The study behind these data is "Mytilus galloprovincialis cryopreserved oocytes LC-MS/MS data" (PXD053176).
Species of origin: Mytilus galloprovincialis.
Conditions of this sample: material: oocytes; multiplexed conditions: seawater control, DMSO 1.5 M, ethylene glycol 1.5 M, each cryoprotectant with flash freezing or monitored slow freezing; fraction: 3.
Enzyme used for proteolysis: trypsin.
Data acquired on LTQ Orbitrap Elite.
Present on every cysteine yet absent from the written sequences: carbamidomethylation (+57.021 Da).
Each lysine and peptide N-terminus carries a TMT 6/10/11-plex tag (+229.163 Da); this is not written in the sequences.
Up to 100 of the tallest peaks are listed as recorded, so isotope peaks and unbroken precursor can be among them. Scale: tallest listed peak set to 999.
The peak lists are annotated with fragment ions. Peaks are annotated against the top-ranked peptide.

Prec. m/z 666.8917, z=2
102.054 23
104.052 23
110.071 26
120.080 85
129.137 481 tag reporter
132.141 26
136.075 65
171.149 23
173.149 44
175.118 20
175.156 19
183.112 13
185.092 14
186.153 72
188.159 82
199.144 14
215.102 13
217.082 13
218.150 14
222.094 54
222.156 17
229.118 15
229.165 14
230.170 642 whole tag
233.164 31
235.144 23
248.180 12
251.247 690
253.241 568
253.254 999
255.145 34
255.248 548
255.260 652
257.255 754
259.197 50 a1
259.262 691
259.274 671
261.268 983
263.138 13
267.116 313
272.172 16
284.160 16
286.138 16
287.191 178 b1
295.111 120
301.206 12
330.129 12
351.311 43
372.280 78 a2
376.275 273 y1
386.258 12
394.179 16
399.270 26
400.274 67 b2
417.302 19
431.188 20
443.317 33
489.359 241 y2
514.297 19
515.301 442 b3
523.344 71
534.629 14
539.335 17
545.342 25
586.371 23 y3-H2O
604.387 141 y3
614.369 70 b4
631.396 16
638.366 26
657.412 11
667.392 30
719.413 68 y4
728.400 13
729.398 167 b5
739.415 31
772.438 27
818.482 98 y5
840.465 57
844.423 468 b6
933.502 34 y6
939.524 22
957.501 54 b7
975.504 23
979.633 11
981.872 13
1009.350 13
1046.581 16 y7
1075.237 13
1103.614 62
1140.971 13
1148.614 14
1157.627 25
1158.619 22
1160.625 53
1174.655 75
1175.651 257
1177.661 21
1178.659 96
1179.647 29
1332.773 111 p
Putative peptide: GLDVDDIK, probability 99%
Mods: only the fixed ones | Formula: C53[13C]8H103N11[15N]2O19 | Precursor mass error: -1.0 ppm | Intensity explained: 29% | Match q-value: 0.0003 | Precursor neutral mass: 1331.769 Da | Order not shown by the fragments: none